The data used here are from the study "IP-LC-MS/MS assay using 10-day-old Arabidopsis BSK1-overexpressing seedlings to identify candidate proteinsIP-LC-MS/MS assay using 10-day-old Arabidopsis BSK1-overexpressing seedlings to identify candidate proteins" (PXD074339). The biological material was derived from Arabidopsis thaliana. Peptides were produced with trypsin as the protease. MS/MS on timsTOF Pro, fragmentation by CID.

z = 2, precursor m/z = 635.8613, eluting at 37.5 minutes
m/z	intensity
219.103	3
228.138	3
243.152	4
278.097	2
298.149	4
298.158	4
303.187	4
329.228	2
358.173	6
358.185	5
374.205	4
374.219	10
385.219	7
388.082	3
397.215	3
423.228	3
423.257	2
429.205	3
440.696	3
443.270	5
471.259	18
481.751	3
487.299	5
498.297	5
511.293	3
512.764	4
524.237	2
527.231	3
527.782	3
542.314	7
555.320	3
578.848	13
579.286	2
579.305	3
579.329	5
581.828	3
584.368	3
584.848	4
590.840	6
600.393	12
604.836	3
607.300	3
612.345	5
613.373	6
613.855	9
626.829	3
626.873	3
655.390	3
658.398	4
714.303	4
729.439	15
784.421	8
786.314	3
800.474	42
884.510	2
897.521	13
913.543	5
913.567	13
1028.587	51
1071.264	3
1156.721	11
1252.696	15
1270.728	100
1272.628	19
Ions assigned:
303.19: y3
374.22: y4
487.30: y5
600.39: y6
729.44: y7
800.47: y8
913.54: y9
1028.59: y10
578.85: y11^2
243.15: b2
358.17: b3
471.26: b4
784.42: b7
897.52: b8
511.29: b10-H2O^2
443.27: a4
626.87: parent-H2O^2
1270.73: parent
429.21: DLAE internal
Putative peptide: [+57.0215]-GKDLAELIAAGR (70%); alternatively GK[+57.0215]DLAELIAAGR (15%); alternatively none of these (15%)